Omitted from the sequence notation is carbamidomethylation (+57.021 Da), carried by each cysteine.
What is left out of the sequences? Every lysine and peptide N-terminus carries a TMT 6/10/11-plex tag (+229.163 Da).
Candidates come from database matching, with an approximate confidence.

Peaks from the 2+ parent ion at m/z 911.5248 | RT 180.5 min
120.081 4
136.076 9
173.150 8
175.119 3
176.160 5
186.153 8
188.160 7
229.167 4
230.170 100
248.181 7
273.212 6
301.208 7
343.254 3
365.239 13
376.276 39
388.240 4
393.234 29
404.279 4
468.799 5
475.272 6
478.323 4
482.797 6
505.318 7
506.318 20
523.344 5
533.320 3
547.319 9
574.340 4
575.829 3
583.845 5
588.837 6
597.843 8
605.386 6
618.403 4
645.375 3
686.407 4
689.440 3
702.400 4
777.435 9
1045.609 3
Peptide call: YLVGDINEAIEK
Certainty: 99%
Calculated monoisotopic mass: 1821.0290 Da
Bond coverage: 8 of 11
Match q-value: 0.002
Taxon: Emiliania huxleyi
Neutral mass: 1821.035 Da
Peaks accounted for:
136.076,immonium Y
230.170,tag ion
365.239,a1
376.276,y1
393.234,b1
478.323,a2
505.318,y2
506.318,b2
605.386,b3
618.403,y3
689.440,y4
777.435,b5
1045.609,y7

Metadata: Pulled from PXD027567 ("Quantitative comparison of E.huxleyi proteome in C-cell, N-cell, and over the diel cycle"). Sample source (organism): Emiliania huxleyi. Digest: trypsin. MS instrument: Q Exactive HF | fragmentation: HCD.